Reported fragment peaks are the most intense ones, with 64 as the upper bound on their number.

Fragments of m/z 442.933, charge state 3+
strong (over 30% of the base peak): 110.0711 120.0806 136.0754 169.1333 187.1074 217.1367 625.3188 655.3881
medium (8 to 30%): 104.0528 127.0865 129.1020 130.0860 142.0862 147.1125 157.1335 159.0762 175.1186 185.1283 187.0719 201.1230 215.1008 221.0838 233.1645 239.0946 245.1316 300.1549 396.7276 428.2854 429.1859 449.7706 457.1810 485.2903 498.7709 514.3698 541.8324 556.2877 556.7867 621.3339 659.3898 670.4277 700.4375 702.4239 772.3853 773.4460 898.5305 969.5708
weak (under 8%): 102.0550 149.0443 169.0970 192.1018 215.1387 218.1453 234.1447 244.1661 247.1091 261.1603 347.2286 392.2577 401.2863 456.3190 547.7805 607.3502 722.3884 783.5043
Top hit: LMIADINKPALK
P(correct): 0.99
Modified residues: none; Matched intensity: 28%; Bond coverage: 8 of 11; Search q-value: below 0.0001; Observed mass: 1325.777 Da
What each peak is:
147.11 → y1 +K
428.29 → y4 +PAL
670.43 → y6 +NK
783.50 → y7 +I
392.26 → y7 2+
898.53 → y8 +D
449.77 → y8 2+
969.57 → y9 +A
485.29 → y9 2+
541.83 → y10 2+ +I
607.35 → y11 2+ +M
245.13 → b2 +LM
129.10 → y1-H2O
130.09 → y1-NH3
217.14 → a2
300.15 → IAD internal
104.05 → imm(M)

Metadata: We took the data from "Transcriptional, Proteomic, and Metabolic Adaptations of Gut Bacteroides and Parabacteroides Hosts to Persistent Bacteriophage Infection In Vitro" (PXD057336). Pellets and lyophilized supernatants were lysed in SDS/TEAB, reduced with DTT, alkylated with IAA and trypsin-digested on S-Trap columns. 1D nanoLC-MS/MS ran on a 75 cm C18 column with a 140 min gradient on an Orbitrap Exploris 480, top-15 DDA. Protein digestion was performed with trypsin. Instrument: Orbitrap Exploris 480 (fragmentation by HCD).